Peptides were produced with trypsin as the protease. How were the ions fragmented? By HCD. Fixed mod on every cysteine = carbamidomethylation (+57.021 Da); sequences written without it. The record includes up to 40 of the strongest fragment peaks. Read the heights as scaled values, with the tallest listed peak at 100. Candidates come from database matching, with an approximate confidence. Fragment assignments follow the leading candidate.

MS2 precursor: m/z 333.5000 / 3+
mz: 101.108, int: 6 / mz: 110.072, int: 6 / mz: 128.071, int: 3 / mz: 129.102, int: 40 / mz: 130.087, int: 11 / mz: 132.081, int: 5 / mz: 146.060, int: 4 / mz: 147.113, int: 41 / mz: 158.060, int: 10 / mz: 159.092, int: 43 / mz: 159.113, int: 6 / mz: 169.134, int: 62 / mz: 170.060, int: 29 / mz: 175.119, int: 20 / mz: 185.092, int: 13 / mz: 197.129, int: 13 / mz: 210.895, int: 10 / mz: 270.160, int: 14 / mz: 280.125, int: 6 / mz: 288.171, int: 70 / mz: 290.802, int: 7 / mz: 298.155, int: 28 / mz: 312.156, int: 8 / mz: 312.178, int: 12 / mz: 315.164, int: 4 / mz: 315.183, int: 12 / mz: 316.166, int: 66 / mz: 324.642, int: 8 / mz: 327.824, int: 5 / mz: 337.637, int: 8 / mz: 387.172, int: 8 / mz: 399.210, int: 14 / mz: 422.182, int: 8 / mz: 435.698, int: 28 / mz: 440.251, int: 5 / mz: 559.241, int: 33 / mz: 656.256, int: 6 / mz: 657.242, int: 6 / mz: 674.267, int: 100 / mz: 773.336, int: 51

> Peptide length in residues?
Length: 8 residues.

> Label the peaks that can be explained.
101.108 → a1
110.072 → Imm-H
175.119 → y1
280.125 → y4^2
290.802 → y7^3
312.156 → internal PVD
312.178 → y2
327.824 → precursor-17^3
337.637 → y5^2
387.172 → y6^2
399.210 → y3
435.698 → y7^2
440.251 → b4
559.241 → y4
656.256 → y5-18
657.242 → y5-17
674.267 → y5
773.336 → y6

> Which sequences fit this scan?
KPVDCSHR, 99%